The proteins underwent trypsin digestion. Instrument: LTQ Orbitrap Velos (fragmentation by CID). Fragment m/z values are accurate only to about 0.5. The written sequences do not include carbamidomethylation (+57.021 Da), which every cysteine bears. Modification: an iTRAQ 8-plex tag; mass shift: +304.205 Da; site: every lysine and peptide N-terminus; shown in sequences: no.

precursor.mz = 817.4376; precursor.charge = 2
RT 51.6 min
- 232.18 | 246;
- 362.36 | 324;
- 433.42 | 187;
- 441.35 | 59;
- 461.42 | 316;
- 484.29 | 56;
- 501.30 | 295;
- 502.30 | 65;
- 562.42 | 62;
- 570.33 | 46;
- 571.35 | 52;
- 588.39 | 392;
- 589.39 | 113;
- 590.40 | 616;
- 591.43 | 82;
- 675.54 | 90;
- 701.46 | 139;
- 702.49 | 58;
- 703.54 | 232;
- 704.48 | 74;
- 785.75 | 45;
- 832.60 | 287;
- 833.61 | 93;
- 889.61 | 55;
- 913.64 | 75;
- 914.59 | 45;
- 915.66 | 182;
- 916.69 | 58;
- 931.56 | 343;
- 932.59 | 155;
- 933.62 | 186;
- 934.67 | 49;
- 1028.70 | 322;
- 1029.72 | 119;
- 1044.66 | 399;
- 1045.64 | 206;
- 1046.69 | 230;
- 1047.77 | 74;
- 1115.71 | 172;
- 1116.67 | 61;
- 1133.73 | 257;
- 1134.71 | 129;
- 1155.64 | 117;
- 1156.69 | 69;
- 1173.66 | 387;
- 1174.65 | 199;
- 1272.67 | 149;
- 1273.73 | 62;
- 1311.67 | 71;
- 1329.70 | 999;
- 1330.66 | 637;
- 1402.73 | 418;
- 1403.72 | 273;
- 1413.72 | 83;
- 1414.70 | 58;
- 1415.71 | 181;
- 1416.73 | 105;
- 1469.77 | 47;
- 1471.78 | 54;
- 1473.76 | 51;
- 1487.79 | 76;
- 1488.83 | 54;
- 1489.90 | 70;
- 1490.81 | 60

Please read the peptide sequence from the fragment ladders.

The uncharged mass of the precursor at m/z 817.4376 (2+) is 1632.861 Da.

The y series is read from the C-terminus and starts from water plus a proton (19.018):
y2 232.18: +213.16 = tentatively G + R, or N + V, order unknown
y? 501.30: +269.12 = tentatively L/I + R, order unknown
y? 588.39: +87.09 = S
y? 701.46: +113.07 = L/I
y? 931.56: +230.10 = tentatively D + D, or E + T, or M + V, order unknown
y? 1044.66: +113.10 = L/I
y? 1173.66: +129.00 = E
y? 1272.67: +99.01 = V
Final y -> MH+: 361.20 = G with the terminal +304.21

b ions: N-terminus first, starting mass one proton (1.007):
b1 362.36: +361.35 = G with the terminal +304.21
b2 461.42: +99.06 = V
b3 590.40: +128.98 = E
b4 703.54: +113.14 = L/I
b5 832.60: +129.06 = E
b6 933.62: +101.02 = T
b7 1046.69: +113.07 = L/I
b8 1133.73: +87.04 = S
b? 1402.73: +269.00 = tentatively L/I + R, order unknown
From the end of the b ladder to the whole peptide (MH+, less water): 213.13 = tentatively G + R, or N + V, order unknown

Sequence with mass gaps: GVELETLS<269.00><213.16>. Read L as L or I.

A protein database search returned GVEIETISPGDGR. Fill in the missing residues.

PGD weighs 269.101, for the gap of 269.00.
GR weighs 213.123, for the gap of 213.16.
The whole peptide comes to 1632.863 Da, against 1632.861 measured.

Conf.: very strong
Fragment annotation:
ion	m/z
y2+	232.18
b1+	362.36
a2+	433.42
b2+	461.42
y5-NH3+	484.29
y5+	501.30
y5+ iso1	502.30
a3+	562.42
y6-H2O+	570.33
y6-NH3+	571.35
y6+	588.39
y6+ iso1	589.39
b3+	590.40
b3+ iso1	591.43
a4+	675.54
y7+	701.46
y7+ iso1	702.49
b4+	703.54
b4+ iso1	704.48
b5+	832.60
b5+ iso1	833.61
y9-H2O+	913.64
b6-H2O+	915.66
b6-H2O+ iso1	916.69
y9+	931.56
y9+ iso1	932.59
b6+	933.62
b6+ iso1	934.67
b7-H2O+	1028.70
b7-H2O+ iso1	1029.72
y10+	1044.66
y10+ iso1	1045.64
b7+	1046.69
b7+ iso1	1047.77
b8-H2O+	1115.71
b8-H2O+ iso1	1116.67
b8+	1133.73
b8+ iso1	1134.71
y11-H2O+	1155.64
y11+	1173.66
y11+ iso1	1174.65
y12+	1272.67
y12+ iso1	1273.73
b11+	1402.73
b11+ iso1	1403.72